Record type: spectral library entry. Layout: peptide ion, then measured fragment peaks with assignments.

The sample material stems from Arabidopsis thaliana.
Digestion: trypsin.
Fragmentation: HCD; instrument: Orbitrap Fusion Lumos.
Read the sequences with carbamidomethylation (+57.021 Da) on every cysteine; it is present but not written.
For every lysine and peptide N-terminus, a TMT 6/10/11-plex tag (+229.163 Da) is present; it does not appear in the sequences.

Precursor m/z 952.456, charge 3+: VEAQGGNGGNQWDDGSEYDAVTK
mz:159.0916; height:19; ann:immonium W
mz:178.3099; height:27
mz:226.0815; height:4
mz:229.0928; height:4; ann:int. GGN
mz:230.1702; height:34; ann:tag ion
mz:231.0609; height:4; ann:int. DD
mz:243.1091; height:4; ann:int. NQ
mz:279.0968; height:5; ann:int. YD
mz:301.2445; height:5; ann:a1
mz:329.2386; height:11; ann:b1
mz:350.1342; height:5; ann:int. YDA
mz:357.1513; height:4; ann:int. QGGN
mz:376.2764; height:47; ann:y1
mz:430.2868; height:3; ann:a2
mz:433.2973; height:6
mz:458.2816; height:20; ann:b2
mz:461.1683; height:3
mz:471.7463; height:12
mz:475.2004; height:3
mz:477.3240; height:100; ann:y2
mz:486.1487; height:3
mz:501.3229; height:4; ann:a3
mz:529.3193; height:22; ann:b3
mz:576.3925; height:34; ann:y3
mz:602.3702; height:9
mz:603.3753; height:10
mz:612.3054; height:4
mz:621.3072; height:11
mz:629.3819; height:7; ann:a4
mz:647.4295; height:47; ann:y4
mz:657.3778; height:36; ann:b4
mz:674.8107; height:4
mz:683.3226; height:5
mz:714.4001; height:16; ann:b5
mz:714.8452; height:3; ann:y11^2
mz:762.4564; height:42; ann:y5
mz:771.4202; height:20; ann:b6
mz:788.4464; height:7
mz:837.4733; height:14
mz:853.4293; height:8
mz:857.4656; height:5; ann:a7
mz:859.5347; height:13
mz:885.4613; height:27; ann:b7
mz:925.5205; height:33; ann:y6
mz:934.4867; height:7
mz:942.4828; height:13; ann:b8
mz:982.4835; height:4; ann:b9-NH3
mz:999.5039; height:11; ann:b9
mz:1054.5624; height:14; ann:y7
mz:1096.5205; height:5; ann:b10-NH3
mz:1113.5466; height:26; ann:b10
mz:1130.5706; height:6
mz:1141.6005; height:5; ann:y8
mz:1198.6151; height:16; ann:y9
mz:1213.6110; height:7; ann:a11
mz:1216.5945; height:3
mz:1224.5842; height:8; ann:b11-NH3
mz:1241.6056; height:32; ann:b11
mz:1313.6416; height:5; ann:y10
mz:1399.7070; height:4
mz:1410.6566; height:4; ann:b12-NH3
mz:1427.6896; height:6; ann:b12
mz:1428.6721; height:20; ann:y11
mz:1542.7186; height:6; ann:b13
Conf.: 99%

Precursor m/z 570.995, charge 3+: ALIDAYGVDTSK
mz:110.0712; height:6
mz:120.0808; height:5
mz:136.0756; height:78; ann:immonium Y
mz:157.0970; height:6; ann:int. GV
mz:159.0916; height:8
mz:171.0764; height:7
mz:175.1189; height:5
mz:178.3053; height:16
mz:178.3154; height:19
mz:217.0816; height:6; ann:int. DT
mz:221.0922; height:5; ann:int. YG
mz:230.1703; height:24; ann:tag ion
mz:248.1808; height:5
mz:265.1186; height:14
mz:290.1947; height:6
mz:301.2076; height:7; ann:b1
mz:322.1401; height:36
mz:323.2107; height:10
mz:331.1898; height:8; ann:y4-H2O^2
mz:333.1565; height:7
mz:343.2545; height:8
mz:354.7162; height:11
mz:376.2763; height:49; ann:y1
mz:379.1618; height:15
mz:414.2915; height:15; ann:b2
mz:447.3141; height:7
mz:458.2820; height:9
mz:463.3085; height:47; ann:y2
mz:468.7718; height:10
mz:473.3296; height:8
mz:501.3242; height:35
mz:510.2887; height:7
mz:527.3765; height:14; ann:b3
mz:540.2775; height:5
mz:542.2262; height:6
mz:547.3440; height:5
mz:548.3087; height:5
mz:548.3611; height:8
mz:560.3152; height:12
mz:560.3616; height:19
mz:564.3565; height:41; ann:y3
mz:574.2930; height:8
mz:574.7946; height:15
mz:600.3928; height:57
mz:623.3221; height:5
mz:642.4034; height:65; ann:b4
mz:645.4142; height:12
mz:661.3730; height:22; ann:y4-H2O
mz:673.4001; height:5
mz:679.3833; height:74; ann:y4
mz:685.4443; height:5; ann:a5
mz:712.4380; height:5
mz:713.4404; height:100; ann:b5
mz:732.4482; height:5
mz:735.4617; height:7
mz:763.4281; height:15
mz:763.4551; height:18
mz:820.4769; height:20
mz:835.4742; height:13; ann:y6
mz:848.5121; height:7; ann:a6
mz:852.3962; height:10
mz:876.5037; height:24; ann:b6
mz:932.5243; height:6
mz:933.5253; height:78; ann:b7
Conf.: 99%

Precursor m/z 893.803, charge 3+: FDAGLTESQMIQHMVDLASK
mz:110.0714; height:47; ann:immonium H
mz:193.1087; height:8
mz:216.0982; height:11; ann:int. SQ
mz:221.1037; height:7
mz:230.1705; height:33; ann:tag ion
mz:231.0979; height:6; ann:int. TE
mz:249.0986; height:11
mz:266.1252; height:7; ann:int. QH
mz:269.1072; height:16; ann:int. HM
mz:300.1197; height:7
mz:376.2768; height:25; ann:y1
mz:377.2395; height:9; ann:b1
mz:397.1663; height:6; ann:int. QHM
mz:408.7275; height:24
mz:417.7328; height:15
mz:463.3090; height:52; ann:y2
mz:473.2490; height:39
mz:482.2542; height:14
mz:483.2035; height:8; ann:int. HMVD
mz:492.2670; height:33; ann:b2
mz:516.7655; height:14
mz:525.7711; height:18
mz:534.3464; height:56; ann:y3
mz:563.3043; height:12; ann:b3
mz:565.3170; height:24; ann:y8^2
mz:580.7946; height:10
mz:589.7998; height:9
mz:594.2363; height:6
mz:620.3295; height:24; ann:b4
mz:620.8394; height:7
mz:647.4306; height:73; ann:y4
mz:655.3204; height:20
mz:705.4149; height:8; ann:a5
mz:733.4100; height:61; ann:b5
mz:762.4576; height:81; ann:y5
mz:816.4470; height:13; ann:b6-H2O
mz:822.4241; height:16
mz:830.4233; height:12
mz:834.4574; height:35; ann:b6
mz:835.9117; height:7; ann:b13-NH3^2
mz:844.4216; height:28; ann:b13^2
mz:861.5261; height:100; ann:y6
mz:888.1299; height:11; ann:precursor-NH3^3
mz:909.9413; height:14; ann:b14^2
mz:945.4865; height:8; ann:b7-H2O
mz:959.4766; height:8; ann:b15^2
mz:963.5003; height:43; ann:b7
mz:992.5667; height:88; ann:y7
mz:1016.9894; height:22; ann:b16^2
mz:1032.5221; height:11; ann:b8-H2O
mz:1050.5323; height:23; ann:b8
mz:1129.6255; height:52; ann:y8
mz:1150.5956; height:8; ann:a9
mz:1160.5800; height:13; ann:b9-H2O
mz:1178.5907; height:58; ann:b9
mz:1239.6703; height:6; ann:y9-H2O
mz:1240.6592; height:17; ann:y9-NH3
mz:1257.6830; height:17; ann:y9
mz:1261.6375; height:6
mz:1281.6359; height:6; ann:a10
mz:1309.6307; height:54; ann:b10
mz:1370.7690; height:7; ann:y10
mz:1422.7146; height:33; ann:b11
mz:1550.7733; height:36; ann:b12
Conf.: 99%

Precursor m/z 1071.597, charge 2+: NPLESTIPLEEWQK
mz:119.0570; height:7
mz:173.1499; height:4
mz:175.1192; height:10
mz:175.1564; height:4
mz:178.3076; height:25
mz:178.3174; height:5
mz:183.1492; height:4; ann:int. PL-CO
mz:188.1599; height:7
mz:211.1442; height:5; ann:int. PL
mz:229.1669; height:5
mz:230.1705; height:78; ann:tag ion
mz:230.1836; height:4
mz:272.1356; height:4
mz:316.2184; height:16; ann:a1
mz:340.1870; height:11; ann:int. PLE
mz:343.2098; height:5
mz:344.2137; height:66; ann:b1
mz:369.1888; height:15
mz:376.2763; height:31; ann:y1
mz:386.2153; height:6
mz:441.2660; height:12; ann:b2
mz:469.2300; height:7; ann:int. PLEE
mz:472.2519; height:7
mz:487.3090; height:5; ann:y2-NH3
mz:504.3345; height:17; ann:y2
mz:510.2563; height:7
mz:517.2585; height:4
mz:526.3557; height:7; ann:a3
mz:554.3503; height:13; ann:b3
mz:601.3304; height:17
mz:623.3400; height:5
mz:655.3965; height:7; ann:a4
mz:683.3920; height:24; ann:b4
mz:690.4136; height:30; ann:y3
mz:752.4162; height:4; ann:b5-H2O
mz:770.4236; height:18; ann:b5
mz:819.4548; height:14; ann:y4
mz:827.4424; height:6
mz:843.4761; height:6; ann:a6
mz:853.4607; height:22; ann:b6-H2O
mz:871.4709; height:42; ann:b6
mz:947.4597; height:7
mz:948.4913; height:13; ann:y5
mz:956.5607; height:7; ann:a7
mz:966.4516; height:4
mz:966.5447; height:18; ann:b7-H2O
mz:984.5536; height:27; ann:b7
mz:1034.9949; height:4
mz:1041.5176; height:7
mz:1053.5143; height:16
mz:1054.5020; height:7
mz:1061.5787; height:4; ann:y6
mz:1061.9795; height:7
mz:1062.5879; height:6; ann:precursor-H2O^2
mz:1140.6184; height:6; ann:y7-H2O
mz:1157.6273; height:5
mz:1158.6316; height:100; ann:y7
mz:1194.5618; height:4
mz:1271.7173; height:9; ann:y8
mz:1372.7654; height:6; ann:y9
mz:1459.7936; height:11; ann:y10
mz:1588.8312; height:4; ann:y11
mz:1798.9691; height:10; ann:y13
mz:1957.7585; height:4
Conf.: 99%

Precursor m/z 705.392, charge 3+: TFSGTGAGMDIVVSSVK
mz:161.0743; height:3; ann:int. GM-CO
mz:171.1492; height:4; ann:int. VV-CO
mz:178.3065; height:9
mz:178.3166; height:5
mz:187.1076; height:2; ann:int. VS
mz:189.0690; height:5; ann:int. GM
mz:199.1437; height:2; ann:int. VV
mz:201.1235; height:5; ann:int. DI-CO
mz:229.1181; height:3; ann:int. DI
mz:230.1702; height:9; ann:tag ion
mz:247.0745; height:5; ann:int. MD
mz:304.0963; height:18; ann:int. GMD
mz:331.2183; height:2; ann:b1
mz:353.1927; height:5
mz:375.1335; height:6; ann:int. AGMD
mz:376.2762; height:60; ann:y1
mz:376.3039; height:2
mz:381.7037; height:7
mz:390.7087; height:7
mz:395.2305; height:2
mz:417.2219; height:5
mz:426.2271; height:7
mz:428.1605; height:2
mz:432.1553; height:7
mz:443.7641; height:3
mz:445.7332; height:6
mz:447.3133; height:4
mz:454.7379; height:14
mz:475.3447; height:34; ann:y2
mz:478.2864; height:4; ann:b2
mz:494.2971; height:4
mz:520.2583; height:3
mz:546.7537; height:4
mz:560.3973; height:2
mz:562.3767; height:34; ann:y3
mz:565.3184; height:5; ann:b3
mz:568.7668; height:23
mz:577.7723; height:7
mz:591.2242; height:2
mz:613.3876; height:3
mz:622.3413; height:5; ann:b4
mz:625.3096; height:3
mz:631.3989; height:3; ann:y4-H2O
mz:634.3146; height:5
mz:649.4089; height:75; ann:y4
mz:690.4083; height:3
mz:695.3943; height:2; ann:a5
mz:723.3884; height:16; ann:b5
mz:730.4676; height:3; ann:y5-H2O
mz:748.4777; height:55; ann:y5
mz:780.4100; height:20; ann:b6
mz:823.4521; height:3; ann:a7
mz:829.5306; height:2; ann:y6-H2O
mz:847.5460; height:22; ann:y6
mz:851.4473; height:33; ann:b7
mz:886.5211; height:5
mz:908.4684; height:38; ann:b8
mz:960.6312; height:3; ann:y7
mz:1011.5087; height:2; ann:a9
mz:1039.5087; height:9; ann:b9
mz:1075.6627; height:2; ann:y8
mz:1154.5350; height:100; ann:b10
mz:1267.6187; height:19; ann:b11
mz:1366.6881; height:5; ann:b12
Conf.: 99%